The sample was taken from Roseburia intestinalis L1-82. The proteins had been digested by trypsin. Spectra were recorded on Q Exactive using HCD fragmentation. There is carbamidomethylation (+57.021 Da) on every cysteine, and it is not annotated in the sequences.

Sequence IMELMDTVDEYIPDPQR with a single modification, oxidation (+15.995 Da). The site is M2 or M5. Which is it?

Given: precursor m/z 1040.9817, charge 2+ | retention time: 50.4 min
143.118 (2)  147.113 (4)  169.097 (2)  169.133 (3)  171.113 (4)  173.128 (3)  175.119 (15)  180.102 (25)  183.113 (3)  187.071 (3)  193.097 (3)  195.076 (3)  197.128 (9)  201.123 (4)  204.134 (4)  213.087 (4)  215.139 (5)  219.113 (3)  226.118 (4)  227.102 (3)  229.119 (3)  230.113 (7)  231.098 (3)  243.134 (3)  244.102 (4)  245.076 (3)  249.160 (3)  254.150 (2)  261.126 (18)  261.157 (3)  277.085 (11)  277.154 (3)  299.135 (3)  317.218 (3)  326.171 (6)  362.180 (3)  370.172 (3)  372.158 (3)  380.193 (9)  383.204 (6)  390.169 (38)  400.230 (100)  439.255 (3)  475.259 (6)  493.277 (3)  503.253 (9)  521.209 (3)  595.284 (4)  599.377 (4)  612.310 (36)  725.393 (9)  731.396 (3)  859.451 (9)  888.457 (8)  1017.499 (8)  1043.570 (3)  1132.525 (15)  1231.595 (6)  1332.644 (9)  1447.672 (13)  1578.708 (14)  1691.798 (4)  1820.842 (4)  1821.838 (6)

IM[Oxidation]ELMDTVDEYIPDPQR, modified at M2. Localization to M2 is in line with b2 at 261.126, b3 at 390.169 and y13 at 1578.708; localization to M5 is not.

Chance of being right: 99%
Annotation:
| m/z | ion |
|---|---|
| 173.13 | TV-CO internal |
| 175.12 | y1 |
| 183.11 | TV-H2O internal |
| 197.13 | b2-CH4SO |
| 201.12 | TV internal |
| 213.09 | PD internal |
| 215.14 | EL-CO internal |
| 226.12 | PQ internal |
| 243.13 | EL internal |
| 245.08 | DE internal |
| 249.16 | YI-CO internal |
| 261.13 | b2 |
| 277.09 | M[Oxidation]E internal |
| 277.15 | YI internal |
| 326.17 | b3-CH4SO |
| 372.16 | b3-H2O |
| 383.20 | y3-NH3 |
| 390.17 | b3 |
| 400.23 | y3 |
| 439.26 | b4-CH4SO |
| 475.26 | a4 |
| 503.25 | b4 |
| 521.21 | M[Oxidation]ELM internal |
| 595.28 | y5-NH3 |
| 612.31 | y5 |
| 725.39 | y6 |
| 888.46 | y7 |
| 1017.50 | y8 |
| 1132.53 | y9 |
| 1231.60 | y10 |
| 1332.64 | y11 |
| 1447.67 | y12 |
| 1578.71 | y13 |
| 1691.80 | y14 |
| 1820.84 | y15 |
| 1821.84 | y15 M+1 |